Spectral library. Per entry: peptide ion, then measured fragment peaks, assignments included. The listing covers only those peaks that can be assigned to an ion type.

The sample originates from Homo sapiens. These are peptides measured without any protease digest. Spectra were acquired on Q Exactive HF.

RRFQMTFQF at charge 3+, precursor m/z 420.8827
101.071 , 123 imm. Q;
104.053 , 54 imm. M;
120.081 , 999 imm. F;
157.109 , 21 b2 2+;
166.086 , 344 y1;
276.134 , 29 y2-H2O;
277.118 , 75 y2-NH3;
294.672 , 65 b4 2+;
360.190 , 48 b5 2+;
401.710 , 79 b6-H2O 2+;
410.716 , 187 b6 2+;
475.241 , 21 b7-H2O 2+;
484.250 , 95 b7 2+;
548.277 , 34 b8 2+;
571.305 , 44 b4-NH3;
702.347 , 28 b5-NH3;
802.411 , 28 b6-H2O;
803.391 , 28 b6-NH3
Confidence: 0.99

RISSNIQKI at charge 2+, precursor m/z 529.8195
84.045 , 282 imm. Q-NH3;
84.081 , 600 imm. K-NH3;
86.097 , 999 imm. L/I;
87.056 , 42 imm. N;
101.071 , 363 imm. Q;
101.108 , 58 imm. K;
112.087 , 53 imm. R-NH3;
132.102 , 43 y1;
243.170 , 79 y2-NH3;
260.197 , 318 y2;
270.646 , 44 b5-H2O 2+;
336.197 , 44 b6 2+;
370.246 , 42 y3-H2O;
371.230 , 63 y3-NH3;
520.811 , 44 parent-H2O 2+;
521.309 , 110 parent-NH3 2+;
541.271 , 47 b5-NH3;
558.300 , 746 b5;
643.389 , 576 a6;
654.355 , 54 b6-NH3;
671.384 , 460 b6;
771.446 , 290 a7;
782.412 , 60 b7-NH3;
799.442 , 619 b7;
927.529 , 39 b8
Confidence: 0.95